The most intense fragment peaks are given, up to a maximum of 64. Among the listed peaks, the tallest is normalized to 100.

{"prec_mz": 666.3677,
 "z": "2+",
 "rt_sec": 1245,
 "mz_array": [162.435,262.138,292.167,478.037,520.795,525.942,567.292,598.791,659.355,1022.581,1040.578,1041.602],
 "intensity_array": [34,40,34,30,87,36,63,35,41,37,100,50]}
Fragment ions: 262.138 y2 +DK; 1040.578 y9; 520.795 y9++; 292.167 b2 +YK; 1022.581 y9-H2O; 567.292 internal PQNNI
Likeliest peptide: YKPQNNIIVDK
Est. probability: 0.60
Other possibilities: none close

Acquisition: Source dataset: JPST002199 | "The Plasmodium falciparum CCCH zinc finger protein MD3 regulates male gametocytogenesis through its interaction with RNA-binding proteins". Conditions of this sample: organism: Plasmodium falciparum. Protease: trypsin. The peptide ions were fragmented by HCD.